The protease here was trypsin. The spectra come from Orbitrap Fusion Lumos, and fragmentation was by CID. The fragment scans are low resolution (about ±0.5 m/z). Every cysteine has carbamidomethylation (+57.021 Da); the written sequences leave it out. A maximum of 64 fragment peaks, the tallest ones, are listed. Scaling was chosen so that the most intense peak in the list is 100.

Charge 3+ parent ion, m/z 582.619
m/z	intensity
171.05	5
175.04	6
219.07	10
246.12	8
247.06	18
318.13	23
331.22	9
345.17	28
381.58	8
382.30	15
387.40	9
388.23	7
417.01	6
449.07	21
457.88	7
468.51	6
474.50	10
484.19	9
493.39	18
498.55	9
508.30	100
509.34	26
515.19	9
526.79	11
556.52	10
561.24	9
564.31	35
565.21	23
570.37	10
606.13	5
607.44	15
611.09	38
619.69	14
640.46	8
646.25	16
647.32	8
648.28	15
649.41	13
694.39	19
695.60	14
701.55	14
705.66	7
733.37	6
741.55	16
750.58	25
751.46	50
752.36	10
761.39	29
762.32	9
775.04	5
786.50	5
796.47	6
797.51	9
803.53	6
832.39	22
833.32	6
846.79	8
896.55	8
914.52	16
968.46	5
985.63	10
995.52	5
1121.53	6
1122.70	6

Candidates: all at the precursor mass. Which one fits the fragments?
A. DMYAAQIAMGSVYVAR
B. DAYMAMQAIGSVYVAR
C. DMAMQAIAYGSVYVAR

C

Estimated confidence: firm
Explained peaks:
- 175.04: y1
- 219.07: a2
- 246.12: y2
- 247.06: b2
- 318.13: b3
- 345.17: y3
- 449.07: b4
- 457.88: y8 2+
- 493.39: y9 2+
- 498.55: b9 2+
- 508.30: y4
- 509.34: y4 13C
- 526.79: b10 2+
- 561.24: b11-H2O 2+
- 570.37: b11 2+
- 607.44: y5
- 611.09: b12-H2O 2+
- 619.69: b12 2+
- 640.46: y12-H2O 2+
- 648.28: b6
- 694.39: y6
- 701.55: b13 2+
- 750.58: y14 2+
- 751.46: y7
- 752.36: y7 13C
- 761.39: b7
- 762.32: b7 13C
- 786.50: b15 2+
- 832.39: b8
- 833.32: b8 13C
- 896.55: y8-H2O
- 914.52: y8
- 968.46: y9-NH3
- 985.63: y9
- 995.52: b9
- 1121.53: b11-H2O
- 1122.70: b11-H2O 13C